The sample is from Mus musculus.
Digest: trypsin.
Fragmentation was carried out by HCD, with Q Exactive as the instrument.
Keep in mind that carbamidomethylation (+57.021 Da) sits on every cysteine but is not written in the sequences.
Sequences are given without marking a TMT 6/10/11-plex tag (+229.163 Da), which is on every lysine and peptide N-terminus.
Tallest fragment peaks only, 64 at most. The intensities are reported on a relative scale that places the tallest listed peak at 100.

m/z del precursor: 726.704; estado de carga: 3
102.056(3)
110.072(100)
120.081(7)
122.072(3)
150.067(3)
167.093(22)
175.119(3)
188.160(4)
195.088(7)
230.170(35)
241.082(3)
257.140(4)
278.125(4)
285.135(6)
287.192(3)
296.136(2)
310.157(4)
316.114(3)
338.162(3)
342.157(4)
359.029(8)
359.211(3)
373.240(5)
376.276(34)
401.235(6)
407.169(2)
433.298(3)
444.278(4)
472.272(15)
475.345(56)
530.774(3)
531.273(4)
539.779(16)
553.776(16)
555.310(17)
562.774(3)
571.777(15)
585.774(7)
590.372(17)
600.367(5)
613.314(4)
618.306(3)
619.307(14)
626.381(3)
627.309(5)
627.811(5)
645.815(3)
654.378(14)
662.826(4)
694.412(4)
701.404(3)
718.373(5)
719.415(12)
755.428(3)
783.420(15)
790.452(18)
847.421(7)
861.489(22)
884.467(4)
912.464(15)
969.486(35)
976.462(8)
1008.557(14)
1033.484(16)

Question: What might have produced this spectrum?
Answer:
#1 GNAM[Oxidation]VEEGHFAAEDVK	99%

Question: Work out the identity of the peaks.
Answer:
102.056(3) [imm. E]
110.072(100) [imm. H]
120.081(7) [imm. F]
122.072(3) [n/a]
150.067(3) [n/a]
167.093(22) [GH-CO internal]
175.119(3) [n/a]
188.160(4) [n/a]
195.088(7) [GH internal]
230.170(35) [intact tag]
241.082(3) [n/a]
257.140(4) [HF-CO internal]
278.125(4) [n/a]
285.135(6) [HF internal]
287.192(3) [b(1)]
296.136(2) [n/a]
310.157(4) [n/a]
316.114(3) [EEG internal]
338.162(3) [n/a]
342.157(4) [GHF internal]
359.029(8) [n/a]
359.211(3) [n/a]
373.240(5) [a(2)]
376.276(34) [y(1)]
401.235(6) [b(2)]
407.169(2) [n/a]
433.298(3) [n/a]
444.278(4) [a(3)]
472.272(15) [b(3)]
475.345(56) [y(2)]
530.774(3) [n/a]
531.273(4) [n/a]
539.779(16) [n/a]
553.776(16) [n/a]
555.310(17) [b(4)-CH4SO]
562.774(3) [n/a]
571.777(15) [n/a]
585.774(7) [b(9)²⁺]
590.372(17) [y(3)]
600.367(5) [n/a]
613.314(4) [n/a]
618.306(3) [n/a]
619.307(14) [b(4)]
626.381(3) [n/a]
627.309(5) [n/a]
627.811(5) [n/a]
645.815(3) [n/a]
654.378(14) [b(5)-CH4SO]
662.826(4) [n/a]
694.412(4) [n/a]
701.404(3) [y(4)-H2O]
718.373(5) [b(5)]
719.415(12) [y(4)]
755.428(3) [n/a]
783.420(15) [b(6)-CH4SO]
790.452(18) [y(5)]
847.421(7) [b(6)]
861.489(22) [y(6)]
884.467(4) [n/a]
912.464(15) [b(7)-CH4SO]
969.486(35) [b(8)-CH4SO]
976.462(8) [b(7)]
1008.557(14) [y(7)]
1033.484(16) [b(8)]

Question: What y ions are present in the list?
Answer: y1, y2, y3, y4, y5, y6 and y7.

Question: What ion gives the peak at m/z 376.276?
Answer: The ion y(1) accounts for m/z 376.276: the last residue (K), charge 1+.